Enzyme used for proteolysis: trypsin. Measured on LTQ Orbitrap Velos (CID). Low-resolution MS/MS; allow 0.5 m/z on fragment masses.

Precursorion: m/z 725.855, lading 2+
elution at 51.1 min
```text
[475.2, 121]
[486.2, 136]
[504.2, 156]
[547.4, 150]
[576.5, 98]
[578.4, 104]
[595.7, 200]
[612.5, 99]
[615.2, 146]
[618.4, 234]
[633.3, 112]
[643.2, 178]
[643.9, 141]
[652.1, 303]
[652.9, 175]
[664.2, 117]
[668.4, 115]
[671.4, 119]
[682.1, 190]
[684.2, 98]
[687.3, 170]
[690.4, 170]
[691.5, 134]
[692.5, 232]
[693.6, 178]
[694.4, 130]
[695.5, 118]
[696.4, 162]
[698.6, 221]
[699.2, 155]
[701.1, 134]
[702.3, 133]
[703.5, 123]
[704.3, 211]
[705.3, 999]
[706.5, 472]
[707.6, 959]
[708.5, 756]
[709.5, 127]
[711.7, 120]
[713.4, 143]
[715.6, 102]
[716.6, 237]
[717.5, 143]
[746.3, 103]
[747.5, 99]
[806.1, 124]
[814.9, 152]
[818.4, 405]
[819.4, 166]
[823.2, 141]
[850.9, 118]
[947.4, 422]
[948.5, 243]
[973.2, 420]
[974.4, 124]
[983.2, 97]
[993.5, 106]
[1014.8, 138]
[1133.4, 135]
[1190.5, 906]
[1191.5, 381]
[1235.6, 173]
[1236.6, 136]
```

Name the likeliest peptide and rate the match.
FLGGEEISNDELK [very strong, 99%]

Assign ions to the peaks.
y5 at 618.4; y6 at 705.3; y7 at 818.4; y8 at 947.4; y10 at 1133.4; y11 at 1190.5; y11^2 at 595.7; y12^2 at 652.1; b6 at 633.3; b7 at 746.3; y6-H2O at 687.3; b6-H2O at 615.2; b5-H2O or y4-H2O at 486.2; y4 or b5 at 504.2; y6 13C at 706.5; y7 13C at 819.4; y8 13C at 948.5

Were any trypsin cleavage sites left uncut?
None were missed.